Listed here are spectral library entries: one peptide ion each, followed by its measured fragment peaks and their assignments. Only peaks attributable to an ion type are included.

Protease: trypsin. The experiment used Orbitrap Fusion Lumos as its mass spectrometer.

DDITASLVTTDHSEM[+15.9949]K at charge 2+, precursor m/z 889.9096
110.0707 , 14.5 (imm(H))
129.1018 , 24.6 (y1-H2O)
147.1122 , 12.4 (y1)
173.0912 , 13.8 (int TA)
197.1278 , 14.6 (int IT-H2O)
201.1225 , 13.4 (int SL)
203.0651 , 13.6 (a2)
215.1388 , 13.7 (int IT)
231.0608 , 40.3 (b2)
294.1467 , 15.6 (y2)
316.1515 , 19.2 (a3)
344.1441 , 52.7 (b3)
427.1829 , 71.7 (b4-H2O)
445.1927 , 51.7 (b4)
498.2203 , 22.4 (b5-H2O)
510.2223 , 19.8 (y4)
583.2805 , 33.7 (y5-CH4SO)
585.2477 , 19.3 (b6-H2O)
603.2621 , 13.9 (b6)
647.2795 , 52.6 (y5)
698.3262 , 20.2 (b7-H2O)
762.3081 , 16.7 (y6)
799.3570 , 14.3 (y7-CH4SO)
863.3556 , 28.8 (y7)
900.4005 , 76.1 (y8-CH4SO)
964.4000 , 100.0 (y8)
999.4717 , 69.1 (y9-CH4SO)
1045.4630 , 10.4 (y9-H2O)
1063.4664 , 59.4 (y9)
1112.5637 , 21.8 (y10-CH4SO)
1176.5543 , 28.8 (y10)
1245.5713 , 11.9 (y11-H2O)
1263.5891 , 47.9 (y11)
1270.6211 , 42.0 (y12-CH4SO)
1334.6195 , 30.7 (y12)
1371.6794 , 12.7 (y13-CH4SO)
1435.6758 , 14.5 (y13)
Confidence: 99%